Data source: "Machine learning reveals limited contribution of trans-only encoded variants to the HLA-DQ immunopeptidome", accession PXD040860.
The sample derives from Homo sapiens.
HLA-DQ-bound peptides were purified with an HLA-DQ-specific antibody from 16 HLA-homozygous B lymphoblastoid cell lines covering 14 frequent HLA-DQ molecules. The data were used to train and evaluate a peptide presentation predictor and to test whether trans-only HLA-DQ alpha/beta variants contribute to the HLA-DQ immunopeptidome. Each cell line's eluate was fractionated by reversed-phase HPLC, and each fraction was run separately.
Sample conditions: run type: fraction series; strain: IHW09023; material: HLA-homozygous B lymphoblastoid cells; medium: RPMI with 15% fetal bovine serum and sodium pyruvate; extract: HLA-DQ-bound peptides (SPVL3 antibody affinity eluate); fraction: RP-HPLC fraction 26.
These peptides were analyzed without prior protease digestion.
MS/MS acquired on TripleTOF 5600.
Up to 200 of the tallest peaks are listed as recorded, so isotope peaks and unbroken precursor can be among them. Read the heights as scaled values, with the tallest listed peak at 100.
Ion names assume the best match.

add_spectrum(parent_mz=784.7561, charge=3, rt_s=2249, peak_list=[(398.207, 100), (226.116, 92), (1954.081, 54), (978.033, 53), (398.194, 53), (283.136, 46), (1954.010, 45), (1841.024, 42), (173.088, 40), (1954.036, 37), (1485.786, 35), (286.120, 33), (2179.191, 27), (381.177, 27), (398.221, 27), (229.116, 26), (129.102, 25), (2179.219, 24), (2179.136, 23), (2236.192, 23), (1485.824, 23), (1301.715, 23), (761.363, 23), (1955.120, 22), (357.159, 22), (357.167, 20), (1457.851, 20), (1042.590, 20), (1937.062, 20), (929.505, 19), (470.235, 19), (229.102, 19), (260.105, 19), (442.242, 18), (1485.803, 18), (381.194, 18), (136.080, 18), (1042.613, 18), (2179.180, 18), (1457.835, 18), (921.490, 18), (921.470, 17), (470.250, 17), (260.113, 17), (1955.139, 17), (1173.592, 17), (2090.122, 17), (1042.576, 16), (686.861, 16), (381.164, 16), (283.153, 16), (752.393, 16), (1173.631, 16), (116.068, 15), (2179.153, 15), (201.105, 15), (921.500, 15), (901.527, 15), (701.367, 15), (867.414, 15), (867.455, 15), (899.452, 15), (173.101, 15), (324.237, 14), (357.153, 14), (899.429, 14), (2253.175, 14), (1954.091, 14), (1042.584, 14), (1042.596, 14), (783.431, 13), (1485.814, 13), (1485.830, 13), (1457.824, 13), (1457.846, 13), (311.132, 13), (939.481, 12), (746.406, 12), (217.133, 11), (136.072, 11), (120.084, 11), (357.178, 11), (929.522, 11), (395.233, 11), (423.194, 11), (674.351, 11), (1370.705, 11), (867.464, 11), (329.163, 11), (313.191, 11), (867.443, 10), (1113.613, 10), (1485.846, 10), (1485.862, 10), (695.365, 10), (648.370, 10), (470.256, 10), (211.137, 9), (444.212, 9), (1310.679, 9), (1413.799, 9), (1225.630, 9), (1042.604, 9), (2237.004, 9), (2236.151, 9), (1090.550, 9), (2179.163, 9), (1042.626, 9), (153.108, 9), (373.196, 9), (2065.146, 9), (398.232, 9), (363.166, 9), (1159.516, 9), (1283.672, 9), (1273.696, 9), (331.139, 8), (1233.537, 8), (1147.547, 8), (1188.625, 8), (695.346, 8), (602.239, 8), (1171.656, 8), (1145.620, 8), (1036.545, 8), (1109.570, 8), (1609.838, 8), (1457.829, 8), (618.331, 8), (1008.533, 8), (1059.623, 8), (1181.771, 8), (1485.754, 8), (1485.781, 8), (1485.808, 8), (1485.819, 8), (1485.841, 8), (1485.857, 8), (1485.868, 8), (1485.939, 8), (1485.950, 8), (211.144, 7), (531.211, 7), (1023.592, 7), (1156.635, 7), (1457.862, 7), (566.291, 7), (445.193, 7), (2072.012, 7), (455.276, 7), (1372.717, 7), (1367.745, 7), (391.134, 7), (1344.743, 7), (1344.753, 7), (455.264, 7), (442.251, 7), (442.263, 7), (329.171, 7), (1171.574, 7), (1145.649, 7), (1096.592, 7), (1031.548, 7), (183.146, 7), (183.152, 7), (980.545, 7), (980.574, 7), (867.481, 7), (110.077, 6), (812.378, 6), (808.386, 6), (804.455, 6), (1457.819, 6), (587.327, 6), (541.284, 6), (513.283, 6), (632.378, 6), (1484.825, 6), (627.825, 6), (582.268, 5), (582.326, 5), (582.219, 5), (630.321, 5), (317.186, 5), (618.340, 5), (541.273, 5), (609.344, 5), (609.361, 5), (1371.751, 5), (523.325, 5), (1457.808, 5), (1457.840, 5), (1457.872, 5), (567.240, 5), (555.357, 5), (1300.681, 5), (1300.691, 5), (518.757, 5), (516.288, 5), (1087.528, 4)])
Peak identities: y1 +P = 116.07 | y2 +G = 173.09 | y4 +PQ = 398.21 | y6 +AL = 582.33 | y9 +PMG = 867.44 | y10 +L = 980.55 | y13 +MQA = 1310.68 | y19 = 1937.06 | b5 = 618.33 | b8 +TPL = 929.51 | b9 +L = 1042.59 | b10 +M = 1173.63 | b10(2+) = 587.33 | b11 +Q = 1301.72 | b12 +A = 1372.72 | b12(2+) = 686.86 | b13 +L = 1485.81 | b17(2+) = 921.49 | b18(2+) +L = 978.03 | y3-H2O = 283.14 | y4-NH3 = 381.18 | b3-H2O = 398.22 | b6-H2O = 701.37 | b9-NH3(2+) = 513.28 | b10-NH3 = 1156.64 | b11-H2O = 1283.67 | a8 = 901.53 | a10 = 1145.65 | a11 = 1273.70 | a12 = 1344.74 | a13 = 1457.82 | int MGA = 260.11 | int PMG = 286.12 | int QAL = 313.19 | int MQA = 331.14 | int PMGA = 357.16 | int LMQ = 373.20 | int PLLM = 455.28 | int PMGAL = 470.25
Possible sequences:
1) KMRMATPLLMQALPMGALPQGP (0.99)
Formula: C103H178N28O26S4; Calculated monoisotopic mass: 2351.2350 Da; Backbone bonds with an ion: 13 of 21; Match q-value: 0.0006; Protein: HLA class II histocompatibility antigen gamma chain (CD74, P04233); Residues: 106-127; Species: Homo sapiens; Order not shown by the fragments: K1-R3, M4-A5, T6-L8, P14-G16, P19-Q20